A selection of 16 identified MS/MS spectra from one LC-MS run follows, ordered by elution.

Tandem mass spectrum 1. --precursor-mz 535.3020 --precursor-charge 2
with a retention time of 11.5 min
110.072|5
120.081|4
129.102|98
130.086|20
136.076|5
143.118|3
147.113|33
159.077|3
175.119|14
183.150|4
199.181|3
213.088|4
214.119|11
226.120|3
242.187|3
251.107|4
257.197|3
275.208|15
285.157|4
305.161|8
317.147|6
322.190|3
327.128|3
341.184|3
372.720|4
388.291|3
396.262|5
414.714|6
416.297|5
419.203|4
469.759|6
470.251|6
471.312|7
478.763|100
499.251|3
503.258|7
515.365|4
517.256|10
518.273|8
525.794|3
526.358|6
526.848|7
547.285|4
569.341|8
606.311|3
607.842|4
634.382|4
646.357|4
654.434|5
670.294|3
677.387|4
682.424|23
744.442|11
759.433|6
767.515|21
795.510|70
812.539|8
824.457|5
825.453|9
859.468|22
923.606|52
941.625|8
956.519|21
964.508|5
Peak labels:
- y1 +K, 147.113
- y3 +IR, 416.297
- y4 +V, 515.365
- y6 +ND, 744.442
- y6++, 372.720
- y7 +D, 859.468
- y8 +P, 956.519
- y8++, 478.763
- y1-H2O, 129.102
- y1-NH3, 130.086
- y8-H2O++, 469.759
- y8-NH3++, 470.251
- a2, 183.150
- PDN internal, 327.128
Shortlist: {"IPDNDVIRK": "90%"}
Modifications: none
Calculated monoisotopic mass: 1068.5928 Da
Precursor neutral mass: 1068.589 Da
Order taken from the database: N4-D5, I7-R8

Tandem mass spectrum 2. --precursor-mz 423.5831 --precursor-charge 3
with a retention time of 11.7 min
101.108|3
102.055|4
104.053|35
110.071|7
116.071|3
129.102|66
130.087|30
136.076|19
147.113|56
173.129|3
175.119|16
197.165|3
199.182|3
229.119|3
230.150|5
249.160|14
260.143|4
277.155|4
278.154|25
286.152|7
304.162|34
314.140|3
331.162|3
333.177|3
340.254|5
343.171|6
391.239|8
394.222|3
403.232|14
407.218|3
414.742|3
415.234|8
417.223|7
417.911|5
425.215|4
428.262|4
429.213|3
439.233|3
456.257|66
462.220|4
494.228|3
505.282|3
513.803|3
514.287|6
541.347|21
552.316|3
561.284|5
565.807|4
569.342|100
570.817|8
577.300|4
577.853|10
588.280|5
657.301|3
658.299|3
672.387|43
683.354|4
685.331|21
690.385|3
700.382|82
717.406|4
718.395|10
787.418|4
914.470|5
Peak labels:
- y1 +R, 175.119
- y3 +SY, 425.215
- y4 +Y, 588.280
- y5 +P, 685.331
- y5++, 343.171
- y6++ +K, 407.218
- y7 +T, 914.470
- y8++ +I, 514.287
- y9++ +L, 570.817
- y8-H2O++, 505.282
- a1, 101.108
- prec-NH3+++, 417.911
- immonium Y, 136.076
Shortlist: {"KLITKPYSYR": "90%"}
Modifications: none
Calculated monoisotopic mass: 1267.7289 Da
Precursor neutral mass: 1267.727 Da
Order taken from the database: S8-Y9

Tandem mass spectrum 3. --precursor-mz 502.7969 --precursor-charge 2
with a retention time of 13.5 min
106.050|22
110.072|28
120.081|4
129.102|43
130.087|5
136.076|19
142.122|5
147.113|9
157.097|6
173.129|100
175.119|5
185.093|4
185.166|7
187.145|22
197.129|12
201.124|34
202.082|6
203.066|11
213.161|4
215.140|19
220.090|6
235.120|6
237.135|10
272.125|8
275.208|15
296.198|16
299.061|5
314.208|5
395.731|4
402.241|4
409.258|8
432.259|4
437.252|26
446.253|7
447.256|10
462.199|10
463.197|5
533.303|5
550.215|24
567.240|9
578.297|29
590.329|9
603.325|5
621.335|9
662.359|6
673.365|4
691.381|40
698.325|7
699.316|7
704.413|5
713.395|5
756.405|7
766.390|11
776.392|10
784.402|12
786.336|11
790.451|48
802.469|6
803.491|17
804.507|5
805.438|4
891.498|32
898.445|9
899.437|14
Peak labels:
- y1 +K, 147.113
- y2 +K, 275.208
- y4 +GD, 447.256
- y5 +M, 578.297
- y6 +I, 691.381
- y7 +V, 790.451
- y7++, 395.731
- y8 +T, 891.498
- y8++, 446.253
- b2 +IT, 215.140
- b3 +V, 314.208
- y1-H2O, 129.102
- y1-NH3, 130.087
- y6-H2O, 673.365
- y8-H2O++, 437.252
- b2-H2O, 197.129
- b3-H2O, 296.198
- a2, 187.145
Shortlist: {"ITVIMGDKK": "99%"}
Modifications: none
Calculated monoisotopic mass: 1003.5736 Da
Precursor neutral mass: 1003.579 Da
Order taken from the database: G6-D7

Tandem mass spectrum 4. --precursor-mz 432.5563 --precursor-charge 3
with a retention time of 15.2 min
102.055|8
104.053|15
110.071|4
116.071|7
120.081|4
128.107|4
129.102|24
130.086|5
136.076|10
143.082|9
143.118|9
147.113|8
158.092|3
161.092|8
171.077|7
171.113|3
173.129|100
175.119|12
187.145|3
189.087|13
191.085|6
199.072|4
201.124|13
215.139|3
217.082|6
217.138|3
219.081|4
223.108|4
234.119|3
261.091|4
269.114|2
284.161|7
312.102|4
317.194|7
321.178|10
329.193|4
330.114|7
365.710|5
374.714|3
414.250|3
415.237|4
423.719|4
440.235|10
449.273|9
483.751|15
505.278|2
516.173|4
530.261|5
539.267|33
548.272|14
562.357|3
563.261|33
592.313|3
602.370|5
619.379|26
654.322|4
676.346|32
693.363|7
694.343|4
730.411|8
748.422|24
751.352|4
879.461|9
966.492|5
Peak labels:
- y1 +K, 147.113
- y3 +SS, 321.178
- y3++, 161.092
- y4 +K, 449.273
- y5 +L, 562.357
- y6 +G, 619.379
- y7 +E, 748.422
- y7++, 374.714
- y8 +M, 879.461
- y8++, 440.235
- y9 +S, 966.492
- y9++, 483.751
- y10++ +E, 548.272
- b2 +SI, 201.124
- y1-H2O, 129.102
- y1-NH3, 130.086
- y7-H2O, 730.411
- y7-H2O++, 365.710
- y10-H2O++, 539.267
- a2, 173.129
- GL-CO internal, 143.118
- GL internal, 171.113
- ES-CO internal, 189.087
- SM-CO internal, 191.085
- ES-H2O internal, 199.072
- ES internal, 217.082
- SM internal, 219.081
- ME internal, 261.091
- immonium E, 102.055
- immonium M, 104.053
Shortlist: {"SIESMEGLKSSK": "99%"}
Modifications: none
Calculated monoisotopic mass: 1294.6439 Da
Precursor neutral mass: 1294.647 Da
Order taken from the database: S1-I2

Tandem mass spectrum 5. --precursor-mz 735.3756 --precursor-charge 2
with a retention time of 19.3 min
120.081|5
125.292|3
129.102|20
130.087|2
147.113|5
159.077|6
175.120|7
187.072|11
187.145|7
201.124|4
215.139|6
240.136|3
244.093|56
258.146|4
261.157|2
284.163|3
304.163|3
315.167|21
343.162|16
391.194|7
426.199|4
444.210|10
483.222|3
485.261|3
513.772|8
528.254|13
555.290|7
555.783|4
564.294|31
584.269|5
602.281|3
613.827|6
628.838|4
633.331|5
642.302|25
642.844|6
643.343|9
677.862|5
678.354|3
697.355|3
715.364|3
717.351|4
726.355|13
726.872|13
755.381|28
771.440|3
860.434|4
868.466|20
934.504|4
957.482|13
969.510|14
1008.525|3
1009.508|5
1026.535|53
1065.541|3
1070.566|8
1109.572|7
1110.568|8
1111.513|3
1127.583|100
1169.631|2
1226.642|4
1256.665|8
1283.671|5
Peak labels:
- y1 +R, 175.120
- y2 +E, 304.163
- y3 +S, 391.194
- y4 +H, 528.254
- y5 +N, 642.302
- y6 +L, 755.381
- y7 +L, 868.466
- y8 +T, 969.510
- y8++, 485.261
- y9 +G, 1026.535
- y9++, 513.772
- y10 +T, 1127.583
- y10++, 564.294
- y11 +V, 1226.642
- y11++, 613.827
- y12 +G, 1283.671
- y13++ +A, 677.862
- b2 +DA, 187.072
- b3 +G, 244.093
- b4 +V, 343.162
- b5 +T, 444.210
- b7 +GT, 602.281
- b8 +L, 715.364
- y9-H2O, 1008.525
- y9-NH3, 1009.508
- y10-H2O, 1109.572
- y10-H2O++, 555.290
- y10-NH3++, 555.783
- y12-H2O++, 633.331
- b5-H2O, 426.199
- b6-H2O, 483.222
- b7-H2O, 584.269
- b8-H2O, 697.355
- a2, 159.077
- a4, 315.167
- TL-CO internal, 187.145
- VT internal, 201.124
- TL internal, 215.139
- GVT-H2O internal, 240.136
- GVT internal, 258.146
- y10-H2O iso1, 1110.568
Shortlist: {"DAGVTGTLLNHSER": "99%"}
Modifications: none
Calculated monoisotopic mass: 1468.7270 Da
Precursor neutral mass: 1468.737 Da
Order taken from the database: none

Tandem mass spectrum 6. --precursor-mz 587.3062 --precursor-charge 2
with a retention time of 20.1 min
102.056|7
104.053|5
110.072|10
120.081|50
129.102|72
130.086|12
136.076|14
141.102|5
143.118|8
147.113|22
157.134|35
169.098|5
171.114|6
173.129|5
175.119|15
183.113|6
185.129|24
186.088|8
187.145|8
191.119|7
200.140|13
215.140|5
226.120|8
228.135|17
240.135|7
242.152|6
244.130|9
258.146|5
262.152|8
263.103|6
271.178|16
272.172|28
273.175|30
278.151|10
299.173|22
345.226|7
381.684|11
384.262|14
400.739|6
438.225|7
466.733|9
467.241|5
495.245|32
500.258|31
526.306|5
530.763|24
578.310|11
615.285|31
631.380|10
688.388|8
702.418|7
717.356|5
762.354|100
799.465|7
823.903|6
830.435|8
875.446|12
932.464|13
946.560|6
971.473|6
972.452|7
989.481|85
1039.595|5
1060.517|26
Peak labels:
- y1 +R, 175.119
- y2 +S, 262.152
- y4 +TH, 500.258
- y5 +D, 615.285
- y6 +F, 762.354
- y6++, 381.684
- y7 +I, 875.446
- y7++, 438.225
- y8 +G, 932.464
- y8++, 466.733
- y9 +G, 989.481
- y9++, 495.245
- y10 +A, 1060.517
- y10++, 530.763
- b2 +LA, 185.129
- b3 +G, 242.152
- b4 +G, 299.173
- y9-H2O, 971.473
- y9-NH3, 972.452
- a2, 157.134
- a4, 271.178
- GI-CO internal, 143.118
- GI internal, 171.114
- AGG internal, 186.088
- GGI internal, 228.135
- FD internal, 263.103
- immonium H, 110.072
- immonium F, 120.081
Shortlist: {"LAGGIFDTHSR": "99%"}
Modifications: none
Calculated monoisotopic mass: 1172.5938 Da
Precursor neutral mass: 1172.598 Da
Order taken from the database: T8-H9

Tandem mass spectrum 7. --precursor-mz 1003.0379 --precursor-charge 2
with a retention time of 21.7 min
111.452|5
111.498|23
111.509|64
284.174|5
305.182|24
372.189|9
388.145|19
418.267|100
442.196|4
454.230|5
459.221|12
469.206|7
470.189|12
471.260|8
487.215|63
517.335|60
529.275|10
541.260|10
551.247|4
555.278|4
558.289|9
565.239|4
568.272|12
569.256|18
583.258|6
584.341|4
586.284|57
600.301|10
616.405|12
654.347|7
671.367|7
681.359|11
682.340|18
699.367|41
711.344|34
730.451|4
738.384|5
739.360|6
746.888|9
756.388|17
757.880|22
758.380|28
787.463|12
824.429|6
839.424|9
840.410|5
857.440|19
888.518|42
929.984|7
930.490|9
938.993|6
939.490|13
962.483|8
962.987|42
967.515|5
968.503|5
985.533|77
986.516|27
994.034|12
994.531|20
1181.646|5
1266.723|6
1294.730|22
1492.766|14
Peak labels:
- y2 +HK, 284.174
- y7, 711.344
- y8 +L, 824.429
- b4, 529.275
- b10, 1181.646
- b11 +L, 1294.730
- b17++, 929.984
- prec-H2O++, 994.034
- prec-NH3++, 994.531
- b17++ iso1, 930.490
Shortlist: {"RKEDAIFHALLPGGSEHK": "90%"}
Modifications: none
Calculated monoisotopic mass: 2004.0541 Da
Precursor neutral mass: 2004.061 Da
Order taken from the database: R1-D4, A5-L10, P12-E16

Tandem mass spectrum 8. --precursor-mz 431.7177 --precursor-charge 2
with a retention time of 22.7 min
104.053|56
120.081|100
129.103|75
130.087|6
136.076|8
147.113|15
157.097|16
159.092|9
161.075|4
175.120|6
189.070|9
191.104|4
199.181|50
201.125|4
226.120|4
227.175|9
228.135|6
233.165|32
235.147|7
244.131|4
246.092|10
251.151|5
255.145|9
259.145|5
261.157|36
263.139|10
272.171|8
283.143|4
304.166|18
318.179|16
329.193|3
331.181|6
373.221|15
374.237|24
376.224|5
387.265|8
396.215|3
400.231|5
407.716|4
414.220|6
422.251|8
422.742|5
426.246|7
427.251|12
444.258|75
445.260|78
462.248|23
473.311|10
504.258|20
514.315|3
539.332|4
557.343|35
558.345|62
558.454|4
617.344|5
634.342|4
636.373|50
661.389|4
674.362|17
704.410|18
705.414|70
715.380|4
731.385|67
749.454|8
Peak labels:
- y1 +K, 147.113
- y2 +N, 261.157
- y3 +G, 318.179
- y4 +W, 504.258
- y5 +L, 617.344
- y6 +G, 674.362
- y7 +G, 731.385
- b2 +MG, 189.070
- b3 +G, 246.092
- y1-H2O, 129.103
- y1-NH3, 130.087
- y2-NH3, 244.131
- a2, 161.075
- GGL internal, 228.135
- immonium M, 104.053
- immonium W, 159.092
Shortlist: {"MGGLWGNK": "99%"}
Modifications: none
Calculated monoisotopic mass: 861.4167 Da
Precursor neutral mass: 861.421 Da
Order taken from the database: none
Looks chimeric with: GVFLATPR, 2+, precursor 430.76. Ions: b2 157.097, y1 175.120, y2 272.171, b3 304.166, y3 373.221, y4 444.258, y5 557.343, y6 704.410

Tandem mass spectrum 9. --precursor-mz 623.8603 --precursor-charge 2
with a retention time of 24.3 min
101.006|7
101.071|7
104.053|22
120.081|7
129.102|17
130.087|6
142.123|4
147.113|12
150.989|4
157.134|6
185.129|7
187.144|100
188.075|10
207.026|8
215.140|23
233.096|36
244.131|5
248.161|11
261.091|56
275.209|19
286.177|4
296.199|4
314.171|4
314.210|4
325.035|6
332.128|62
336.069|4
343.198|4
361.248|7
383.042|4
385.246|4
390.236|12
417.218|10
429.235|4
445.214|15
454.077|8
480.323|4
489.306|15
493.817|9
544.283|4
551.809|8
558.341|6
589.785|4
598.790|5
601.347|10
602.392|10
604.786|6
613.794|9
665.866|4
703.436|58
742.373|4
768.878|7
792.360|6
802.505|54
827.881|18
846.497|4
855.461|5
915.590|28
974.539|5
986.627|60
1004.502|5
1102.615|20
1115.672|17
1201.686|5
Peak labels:
- y1 +K, 147.113
- y2 +K, 275.209
- y3 +D, 390.236
- y4 +V, 489.306
- y5 +I, 602.392
- y6 +T, 703.436
- y7 +V, 802.505
- y8 +L, 915.590
- y9 +A, 986.627
- y9++, 493.817
- y10 +E, 1115.672
- y10++, 558.341
- b2 +ME, 261.091
- b3 +A, 332.128
- b4 +L, 445.214
- b5 +V, 544.283
- y1-H2O, 129.102
- y1-NH3, 130.087
- a2, 233.096
- a4, 417.218
- AL-CO internal, 157.134
- AL internal, 185.129
- TI-CO internal, 187.144
- TI internal, 215.140
- DK internal, 244.131
- LVT-H2O internal, 296.199
- EAL internal, 314.171
- LVT internal, 314.210
- VDK internal, 343.198
- ALVT internal, 385.246
- TIVD internal, 429.235
- immonium M, 104.053
Shortlist: {"MEALVTIVDKK": "99%"}
Modifications: none
Calculated monoisotopic mass: 1245.7003 Da
Precursor neutral mass: 1245.706 Da
Order taken from the database: none

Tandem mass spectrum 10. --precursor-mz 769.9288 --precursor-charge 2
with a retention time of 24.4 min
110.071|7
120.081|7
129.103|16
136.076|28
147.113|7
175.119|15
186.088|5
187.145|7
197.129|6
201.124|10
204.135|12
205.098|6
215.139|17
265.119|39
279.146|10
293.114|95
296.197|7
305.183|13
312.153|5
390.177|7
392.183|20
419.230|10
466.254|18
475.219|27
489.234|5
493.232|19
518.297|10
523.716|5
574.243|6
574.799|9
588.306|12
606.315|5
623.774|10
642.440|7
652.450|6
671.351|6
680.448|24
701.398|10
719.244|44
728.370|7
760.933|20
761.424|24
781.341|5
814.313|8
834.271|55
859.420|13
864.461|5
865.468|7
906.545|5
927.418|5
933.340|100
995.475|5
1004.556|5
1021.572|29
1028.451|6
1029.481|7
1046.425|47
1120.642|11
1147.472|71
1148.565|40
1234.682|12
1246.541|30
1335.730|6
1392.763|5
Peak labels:
- y1 +K, 147.113
- y2 +G, 204.135
- y3 +T, 305.183
- y4 +N, 419.230
- y5 +V, 518.297
- y8 +PED, 859.420
- b6, 680.448
- b8 +PE, 906.545
- b9 +D, 1021.572
- b10 +V, 1120.642
- b11 +N, 1234.682
- b12 +T, 1335.730
- b13 +G, 1392.763
- y1-H2O, 129.103
- b9-NH3, 1004.556
- a6, 652.450
- prec-H2O++, 760.933
- prec-NH3++, 761.424
Shortlist: {"RPIISIPEDVNTGK": "90%"}
Modifications: none
Calculated monoisotopic mass: 1537.8464 Da
Precursor neutral mass: 1537.843 Da
Order taken from the database: R1-I6, P7-E8

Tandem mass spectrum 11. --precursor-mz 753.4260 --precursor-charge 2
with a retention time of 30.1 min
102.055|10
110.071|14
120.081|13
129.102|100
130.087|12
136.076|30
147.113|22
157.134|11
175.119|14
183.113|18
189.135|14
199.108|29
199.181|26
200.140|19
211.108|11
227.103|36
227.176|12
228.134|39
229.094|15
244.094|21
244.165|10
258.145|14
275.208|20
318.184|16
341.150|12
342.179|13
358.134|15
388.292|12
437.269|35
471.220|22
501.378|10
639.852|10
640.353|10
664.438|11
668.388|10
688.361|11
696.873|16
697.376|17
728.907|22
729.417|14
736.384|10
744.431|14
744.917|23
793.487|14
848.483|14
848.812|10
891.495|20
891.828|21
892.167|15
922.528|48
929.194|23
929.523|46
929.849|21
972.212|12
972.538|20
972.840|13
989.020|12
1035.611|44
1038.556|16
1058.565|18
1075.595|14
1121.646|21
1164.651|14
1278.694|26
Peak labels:
- y1 +K, 147.113
- y2 +K, 275.208
- y3 +L, 388.292
- y4 +L, 501.378
- y5 +Y, 664.438
- y6 +E, 793.487
- y7 +E, 922.528
- y8 +I, 1035.611
- y9 +E, 1164.651
- y10 +N, 1278.694
- y10++, 639.852
- y11++ +N, 696.873
- b2 +IN, 228.134
- b3 +N, 342.179
- b4 +E, 471.220
- y1-H2O, 129.102
- y1-NH3, 130.087
- y11-NH3++, 688.361
- b2-NH3, 211.108
- a2, 200.140
- NNE internal, 358.134
- immonium E, 102.055
- immonium Y, 136.076
- y10++ iso1, 640.353
- y11++ iso1, 697.376
Shortlist: {"INNEIEEYLLKK": "90%"}
Modifications: none
Calculated monoisotopic mass: 1504.8137 Da
Precursor neutral mass: 1504.837 Da
Order taken from the database: none

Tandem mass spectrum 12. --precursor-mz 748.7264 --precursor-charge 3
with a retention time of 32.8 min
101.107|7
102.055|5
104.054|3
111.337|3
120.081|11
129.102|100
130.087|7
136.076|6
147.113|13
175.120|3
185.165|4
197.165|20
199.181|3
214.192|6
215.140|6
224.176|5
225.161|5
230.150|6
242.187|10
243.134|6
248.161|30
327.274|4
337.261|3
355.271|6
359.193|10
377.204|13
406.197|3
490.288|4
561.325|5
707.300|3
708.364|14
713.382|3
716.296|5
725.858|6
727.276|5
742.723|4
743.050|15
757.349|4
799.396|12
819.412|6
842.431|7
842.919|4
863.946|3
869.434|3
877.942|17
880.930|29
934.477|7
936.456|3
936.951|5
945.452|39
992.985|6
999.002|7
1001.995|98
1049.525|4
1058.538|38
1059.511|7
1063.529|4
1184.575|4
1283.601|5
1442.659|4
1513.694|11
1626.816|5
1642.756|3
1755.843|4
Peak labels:
- y1 +K, 147.113
- y2 +T, 248.161
- y3 +E, 377.204
- y4 +I, 490.288
- y5 +A, 561.325
- y7 +EE, 819.412
- y12++, 725.858
- y13++ +F, 799.396
- y14++ +Y, 880.930
- y15++ +E, 945.452
- y16++ +I, 1001.995
- y17++ +I, 1058.538
- b2 +KI, 242.187
- b3 +I, 355.271
- b11++, 713.382
- b13++ +EE, 842.431
- b14++ +A, 877.942
- b15++ +I, 934.477
- b16++ +E, 999.002
- b17++ +T, 1049.525
- y1-H2O, 129.102
- y1-NH3, 130.087
- y2-H2O, 230.150
- y3-H2O, 359.193
- y16-H2O++, 992.985
- b2-H2O, 224.176
- b2-NH3, 225.161
- b3-H2O, 337.261
- b14-NH3++, 869.434
- a1, 101.107
- a2, 214.192
- a3, 327.274
- prec-H2O+++, 742.723
- prec-NH3+++, 743.050
- IE-CO internal, 215.140
- IE internal, 243.134
- IEY internal, 406.197
- immonium E, 102.055
- immonium F, 120.081
- immonium Y, 136.076
Shortlist: {"KIIEYFVNRFDEEAIETK": "99%"}
Modifications: none
Calculated monoisotopic mass: 2243.1474 Da
Precursor neutral mass: 2243.157 Da
Order taken from the database: V7-D11

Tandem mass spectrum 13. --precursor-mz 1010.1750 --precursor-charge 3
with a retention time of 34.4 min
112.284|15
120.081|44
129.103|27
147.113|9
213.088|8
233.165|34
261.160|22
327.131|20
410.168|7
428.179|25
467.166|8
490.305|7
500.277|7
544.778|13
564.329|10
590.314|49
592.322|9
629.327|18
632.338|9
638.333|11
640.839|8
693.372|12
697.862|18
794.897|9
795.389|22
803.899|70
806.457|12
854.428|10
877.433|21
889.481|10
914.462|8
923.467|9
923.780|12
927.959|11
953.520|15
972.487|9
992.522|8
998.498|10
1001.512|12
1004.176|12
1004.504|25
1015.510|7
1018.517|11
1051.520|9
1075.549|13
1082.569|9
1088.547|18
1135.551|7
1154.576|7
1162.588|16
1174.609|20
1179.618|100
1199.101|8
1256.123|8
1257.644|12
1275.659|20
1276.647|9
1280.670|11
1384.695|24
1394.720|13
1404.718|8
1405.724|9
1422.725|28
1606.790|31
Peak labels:
- y1 +K, 147.113
- y4 +RFN, 564.329
- y5 +E, 693.372
- y6 +I, 806.457
- y7 +F, 953.520
- y8 +E, 1082.569
- y9 +P, 1179.618
- y9++, 590.314
- y10 +T, 1280.670
- y10++, 640.839
- y11 +N, 1394.720
- y11++, 697.862
- y13 +PD, 1606.790
- y13++, 803.899
- y14++ +F, 877.433
- y15++ +T, 927.959
- y20++, 1199.101
- y21++ +N, 1256.123
- y25+++, 972.487
- b2 +IF, 261.160
- b6, 632.338
- b8 +KE, 889.481
- b9 +E, 1018.517
- b10 +G, 1075.549
- b11 +V, 1174.609
- b12 +T, 1275.659
- b12++, 638.333
- b13 +F, 1422.725
- b24++, 1384.695
- y1-H2O, 129.103
- y9-NH3, 1162.588
- y13-H2O++, 794.897
- y13-NH3++, 795.389
- b9-NH3, 1001.512
- b12-H2O, 1257.644
- b12-H2O++, 629.327
- b13-H2O, 1404.718
- b13-NH3, 1405.724
- a2, 233.165
- prec-H2O+++, 1004.176
- prec-NH3+++, 1004.504
- PD internal, 213.088
- PDN internal, 327.131
- PDNT internal, 428.179
- immonium F, 120.081
Shortlist: {"IFSGLNKEEGVTFPDNTPEFIERFNK": "99%"}
Modifications: none
Calculated monoisotopic mass: 3027.4978 Da
Precursor neutral mass: 3027.503 Da
Order taken from the database: S3-L5, K7-E8, P14-D15, R23-F24

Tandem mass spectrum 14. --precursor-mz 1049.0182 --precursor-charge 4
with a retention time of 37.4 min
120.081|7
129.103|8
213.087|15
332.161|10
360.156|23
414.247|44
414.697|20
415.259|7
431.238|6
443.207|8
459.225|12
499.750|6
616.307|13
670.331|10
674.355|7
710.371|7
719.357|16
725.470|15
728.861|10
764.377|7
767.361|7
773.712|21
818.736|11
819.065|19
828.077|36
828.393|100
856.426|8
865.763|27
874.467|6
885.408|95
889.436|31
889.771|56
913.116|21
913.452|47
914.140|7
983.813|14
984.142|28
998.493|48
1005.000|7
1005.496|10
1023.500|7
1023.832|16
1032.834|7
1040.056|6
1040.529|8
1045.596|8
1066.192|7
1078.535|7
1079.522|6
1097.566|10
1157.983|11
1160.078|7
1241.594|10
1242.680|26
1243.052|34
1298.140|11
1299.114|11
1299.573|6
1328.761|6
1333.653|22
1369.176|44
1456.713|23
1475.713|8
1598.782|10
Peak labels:
- y4, 414.247
- y6 +SD, 616.307
- y8 +PD, 828.393
- y8++, 414.697
- y9 +G, 885.408
- y9++, 443.207
- y10 +L, 998.493
- y10++, 499.750
- y11 +V, 1097.566
- y14 +PDF, 1456.713
- y14++, 728.861
- y15++ +A, 764.377
- y16 +A, 1598.782
- b17++, 1005.000
- b17+++, 670.331
- b18++ +F, 1078.535
- b18+++, 719.357
- b19++ +Y, 1160.078
- b19+++, 773.712
- b20++ +Y, 1241.594
- b20+++, 828.077
- b21++ +L, 1298.140
- b21+++, 865.763
- b22++ +A, 1333.653
- b22+++, 889.436
- b23++ +A, 1369.176
- b23+++, 913.116
- b25+++ +PD, 983.813
- b26+++ +F, 1032.834
- b13-NH3++, 767.361
- PD internal, 213.087
- PDF internal, 360.156
- PDFV internal, 459.225
- immonium F, 120.081
- b22+++ iso1, 889.771
- b23+++ iso1, 913.452
- b25+++ iso1, 984.142
- b17++ iso1, 1005.496
Shortlist: {"LRELMHLGNMMHSHALHFYYLAAPDFVLGPDSDPAAR": "90%"}
Modifications: none
Calculated monoisotopic mass: 4192.0234 Da
Precursor neutral mass: 4192.044 Da
Order taken from the database: L1-H17, P24-D25, P30-D31, S32-D33, P34-R37

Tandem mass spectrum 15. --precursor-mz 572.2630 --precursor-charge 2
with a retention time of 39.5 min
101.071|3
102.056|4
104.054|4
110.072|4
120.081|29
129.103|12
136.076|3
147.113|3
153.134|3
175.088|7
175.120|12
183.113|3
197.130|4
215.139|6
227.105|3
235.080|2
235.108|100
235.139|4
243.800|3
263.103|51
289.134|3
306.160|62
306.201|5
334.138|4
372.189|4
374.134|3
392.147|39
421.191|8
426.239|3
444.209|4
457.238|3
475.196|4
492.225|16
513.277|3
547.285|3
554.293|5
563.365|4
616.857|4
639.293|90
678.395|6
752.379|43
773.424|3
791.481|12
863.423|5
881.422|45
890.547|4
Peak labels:
- y1 +R, 175.120
- y2 +M, 306.160
- y3 +D, 421.191
- y4 +A, 492.225
- y5 +F, 639.293
- y6 +I, 752.379
- y7 +E, 881.422
- b2 +DF, 263.103
- b3 +E, 392.147
- y2-NH3, 289.134
- y4-NH3, 475.196
- b3-H2O, 374.134
- a2, 235.108
- immonium E, 102.056
- immonium M, 104.054
- immonium F, 120.081
Shortlist: {"DFEIFADMR": "99%"}
Modifications: none
Calculated monoisotopic mass: 1142.5066 Da
Precursor neutral mass: 1142.511 Da
Order taken from the database: D1-F2

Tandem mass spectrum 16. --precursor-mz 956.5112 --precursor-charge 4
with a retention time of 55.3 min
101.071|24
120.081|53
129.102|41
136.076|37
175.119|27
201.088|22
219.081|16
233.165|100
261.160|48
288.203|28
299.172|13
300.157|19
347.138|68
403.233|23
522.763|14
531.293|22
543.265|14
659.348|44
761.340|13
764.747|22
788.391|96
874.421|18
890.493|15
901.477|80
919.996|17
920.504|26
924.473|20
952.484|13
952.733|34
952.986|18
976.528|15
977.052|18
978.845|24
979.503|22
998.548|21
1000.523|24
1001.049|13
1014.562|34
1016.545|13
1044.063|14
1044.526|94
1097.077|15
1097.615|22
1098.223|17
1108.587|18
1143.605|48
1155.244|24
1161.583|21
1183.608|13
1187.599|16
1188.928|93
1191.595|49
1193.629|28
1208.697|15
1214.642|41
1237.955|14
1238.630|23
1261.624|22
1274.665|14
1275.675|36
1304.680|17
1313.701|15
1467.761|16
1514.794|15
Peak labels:
- y1 +R, 175.119
- y2 +I, 288.203
- y3 +D, 403.233
- y4 +Q, 531.293
- y5 +Q, 659.348
- y6 +E, 788.391
- y7 +L, 901.477
- y8 +I, 1014.562
- y9 +E, 1143.605
- y10 +A, 1214.642
- y11 +V, 1313.701
- b2 +M(ox)A, 219.081
- b3 +Q, 347.138
- b5 +PV, 543.265
- b7 +SM, 761.340
- b8 +I, 874.421
- b17++, 919.996
- b18++ +I, 976.528
- y22-H2O++, 1183.608
- b21-H2O++, 1097.077
- ANI internal, 299.172
- VAE internal, 300.157
- immonium Q, 101.071
- b17++ iso1, 920.504
Shortlist: {"M(ox)AQPVSMIINKPLITANIGDSVAEVAEILEQQDIR": "99%"}
Modifications: oxidation on M1
Calculated monoisotopic mass: 3821.9907 Da
Precursor neutral mass: 3822.016 Da
Order taken from the database: M1-A2, P4-V5, S6-M7, I9-N17, G19-E24

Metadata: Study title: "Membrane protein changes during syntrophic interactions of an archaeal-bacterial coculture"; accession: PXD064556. Species listed for the study: Nitratidesulfovibrio vulgaris str. Hildenborough and Methanococcus maripaludis S2. Recorded for this sample: treatment: monoculture; material: whole cells; medium: CCMA medium, anaerobic, 37 °C; time: stationary phase. Proteins were proteolysed with trypsin. The instrument in this experiment was Orbitrap Exploris 480; ions were fragmented by HCD.